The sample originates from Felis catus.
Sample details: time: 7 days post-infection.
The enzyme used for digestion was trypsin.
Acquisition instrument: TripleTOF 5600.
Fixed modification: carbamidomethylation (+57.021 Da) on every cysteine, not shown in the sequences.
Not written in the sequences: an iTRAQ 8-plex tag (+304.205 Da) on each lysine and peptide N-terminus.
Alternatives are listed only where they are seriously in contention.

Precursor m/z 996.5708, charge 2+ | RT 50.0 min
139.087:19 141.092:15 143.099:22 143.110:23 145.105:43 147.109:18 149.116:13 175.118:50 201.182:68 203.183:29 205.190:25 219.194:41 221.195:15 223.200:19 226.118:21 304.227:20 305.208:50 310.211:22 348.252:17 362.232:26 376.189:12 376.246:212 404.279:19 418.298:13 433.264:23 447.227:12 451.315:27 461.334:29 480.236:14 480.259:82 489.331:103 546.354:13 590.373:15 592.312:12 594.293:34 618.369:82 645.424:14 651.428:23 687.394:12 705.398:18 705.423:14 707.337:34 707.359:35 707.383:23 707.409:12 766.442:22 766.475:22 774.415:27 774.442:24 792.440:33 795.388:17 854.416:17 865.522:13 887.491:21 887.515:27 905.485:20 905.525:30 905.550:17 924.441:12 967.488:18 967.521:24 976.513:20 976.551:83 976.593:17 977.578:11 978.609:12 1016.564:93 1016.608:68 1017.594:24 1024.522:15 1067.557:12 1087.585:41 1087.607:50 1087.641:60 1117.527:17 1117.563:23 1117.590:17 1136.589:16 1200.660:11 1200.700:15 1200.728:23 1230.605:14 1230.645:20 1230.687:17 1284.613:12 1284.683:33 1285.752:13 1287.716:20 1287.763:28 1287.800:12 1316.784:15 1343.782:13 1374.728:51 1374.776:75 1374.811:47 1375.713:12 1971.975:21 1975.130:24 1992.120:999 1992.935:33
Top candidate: ALESSIAPIVIFASNR - 0.99
Modified residues: only the fixed ones
Molecular formula: C83[13C]7H150N23[15N]O26
Mass error: -4.4 ppm
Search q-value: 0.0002
Protein's organism: Felis catus
Order taken from the database: P8-V10, S14-N15
Interpreted peaks: y1 175.118, intact tag 305.208, int. PIV 310.211, a1 348.252, y3 376.189, b1 376.246, y4 447.227, a2 461.334, b2 489.331, a3 590.373, y5 594.293, b3 618.369, b4-18 687.394, b4 705.398, y6 707.383, b5-18 774.442, b5 792.440, b6-18 887.515, b6 905.525, b7 976.551, y9 1016.608, y10 1087.641, y11 1200.700, b10 1285.752, y12 1287.763, y13 1374.776, p 1992.120